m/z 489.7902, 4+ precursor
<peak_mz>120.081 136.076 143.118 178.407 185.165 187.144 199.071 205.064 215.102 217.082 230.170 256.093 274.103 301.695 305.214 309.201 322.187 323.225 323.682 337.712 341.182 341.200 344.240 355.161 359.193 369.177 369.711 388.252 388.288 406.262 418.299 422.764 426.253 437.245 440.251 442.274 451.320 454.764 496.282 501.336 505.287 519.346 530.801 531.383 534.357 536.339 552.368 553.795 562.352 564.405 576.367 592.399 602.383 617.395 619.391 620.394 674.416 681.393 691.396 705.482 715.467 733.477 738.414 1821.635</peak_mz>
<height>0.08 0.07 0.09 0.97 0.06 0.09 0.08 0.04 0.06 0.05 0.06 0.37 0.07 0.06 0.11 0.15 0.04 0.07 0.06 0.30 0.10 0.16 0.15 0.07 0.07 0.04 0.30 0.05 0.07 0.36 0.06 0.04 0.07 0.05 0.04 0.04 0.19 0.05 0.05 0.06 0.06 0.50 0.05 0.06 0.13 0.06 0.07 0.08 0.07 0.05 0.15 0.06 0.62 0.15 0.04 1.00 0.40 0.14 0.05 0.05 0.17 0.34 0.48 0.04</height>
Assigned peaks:
mz,ion
451.32,y1
534.36,y2
681.39,y3
341.20,y3^2
738.41,y4
369.71,y4^2
426.25,y5^2
454.76,y6^2
505.29,y7^2
406.26,b1
519.35,b2
620.39,b3
733.48,b4
617.40,y3-64
309.20,y3-64^2
674.42,y4-64
337.71,y4-64^2
422.76,y6-64^2
496.28,y7-18^2
553.80,y8-18^2
501.34,b2-18
602.38,b3-18
715.47,b4-18
592.40,a3
705.48,a4
199.07,internal DT-18
205.06,internal GM(+15.99)
215.10,internal VD
217.08,internal DT
256.09,internal DTG-18
274.10,internal DTG
305.21,intact tag
Likeliest peptide: (+304.21)-TLTIVDTGIGM(+15.99)T(-18.01)K(+304.21) (confidence 45%); else (+304.21)-TLTLVDTGIGM(+15.99)T(-18.01)K(+304.21) (confidence 45%)

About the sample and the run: Sample organism: Homo sapiens. Experimental condition: strain: HCT116; material: cell lysate; extract: soluble fraction after 48-58 °C heat gradient; multiplexed treatments: water control, O-acetyl-ADP-ribose, ADP-ribose, nicotinamide, NAD, AMP (1 mM each). Protease: trypsin. Instrument: Orbitrap Fusion Lumos (fragmentation by HCD).